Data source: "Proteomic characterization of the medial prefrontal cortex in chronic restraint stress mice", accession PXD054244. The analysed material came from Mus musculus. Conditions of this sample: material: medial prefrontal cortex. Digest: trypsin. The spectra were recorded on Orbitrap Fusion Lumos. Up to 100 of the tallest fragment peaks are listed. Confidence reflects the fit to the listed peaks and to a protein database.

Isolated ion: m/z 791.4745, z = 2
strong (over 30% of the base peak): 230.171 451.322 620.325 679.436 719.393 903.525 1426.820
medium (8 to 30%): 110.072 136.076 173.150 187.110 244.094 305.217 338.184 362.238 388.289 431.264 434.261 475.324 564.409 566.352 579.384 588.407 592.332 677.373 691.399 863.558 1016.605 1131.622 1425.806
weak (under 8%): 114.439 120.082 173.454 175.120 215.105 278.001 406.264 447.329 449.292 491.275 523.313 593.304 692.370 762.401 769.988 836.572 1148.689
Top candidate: [TMTpro]-EGEVAIIDK[TMTpro] 0.99
Modifications: a TMTpro tag on the N-terminus and a TMTpro tag on K9
Molecular formula: C58[13C]14H122N12[15N]4O22
Intensity explained: 54%
Bond coverage: 7 of 8
Order not shown by the fragments: A5-I6
What each peak is: 305.217 tag ion; 406.264 a1; 434.261 b1; 451.322 y1; 491.275 b2; 566.352 y2; 592.332 a3; 620.325 b3; 679.436 y3; 691.399 a4; 719.393 b4; 863.558 y5; 903.525 b6; 1016.605 b7; 1131.622 b8; 1148.689 y8